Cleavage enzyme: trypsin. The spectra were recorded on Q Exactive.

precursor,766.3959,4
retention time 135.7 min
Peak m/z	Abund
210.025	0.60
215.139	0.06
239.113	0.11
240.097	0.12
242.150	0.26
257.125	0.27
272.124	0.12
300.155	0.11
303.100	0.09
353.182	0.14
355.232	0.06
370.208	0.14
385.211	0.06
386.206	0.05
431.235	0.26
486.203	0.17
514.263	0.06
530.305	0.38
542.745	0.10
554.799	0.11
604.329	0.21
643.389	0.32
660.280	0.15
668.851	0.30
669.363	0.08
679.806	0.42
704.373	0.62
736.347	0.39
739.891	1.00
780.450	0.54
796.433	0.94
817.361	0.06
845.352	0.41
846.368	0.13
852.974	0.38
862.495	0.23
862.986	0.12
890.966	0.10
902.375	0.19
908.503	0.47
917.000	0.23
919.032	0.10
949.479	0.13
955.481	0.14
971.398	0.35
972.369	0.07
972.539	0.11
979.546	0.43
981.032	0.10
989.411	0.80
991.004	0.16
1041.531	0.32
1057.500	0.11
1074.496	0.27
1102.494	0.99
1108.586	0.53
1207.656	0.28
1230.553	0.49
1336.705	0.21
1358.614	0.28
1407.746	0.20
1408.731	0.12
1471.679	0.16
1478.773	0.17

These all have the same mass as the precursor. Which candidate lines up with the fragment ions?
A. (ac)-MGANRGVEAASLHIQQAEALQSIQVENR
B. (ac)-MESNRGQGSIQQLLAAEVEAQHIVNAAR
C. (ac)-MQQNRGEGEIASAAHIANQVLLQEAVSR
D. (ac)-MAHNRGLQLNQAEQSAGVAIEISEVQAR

The answer is B. Matched b and y ions by option: 0 for A, 31 for B, 1 for C and 0 for D.

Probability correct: 90%
Peak assignments:
ion	m/z
y4	431.235
y5	530.305
y6	643.389
y7	780.450
y8	908.503
y9	979.546
y10	1108.586
y10^2	554.799
y11	1207.656
y11^2	604.329
y12	1336.705
y12^2	668.851
y13	1407.746
y13^2	704.373
y14	1478.773
y14^2	739.891
y15^2	796.433
y16^2	852.974
y17^2	917.000
y18^2	981.032
b2	303.100
b5	660.280
b7	845.352
b8	902.375
b9	989.411
b10	1102.494
b11	1230.553
b12	1358.614
b12^2	679.806
b13	1471.679
b13^2	736.347
b9-H2O	971.398
b9-H2O^2	486.203
b10-H2O^2	542.745
a7	817.361
a10	1074.496
internal IQ	242.150
internal QQ	257.125
internal AAE	272.124
internal AEV	300.155
internal QLL	355.232
internal IQQ	370.208
internal LAAE	385.211
internal QGSI	386.206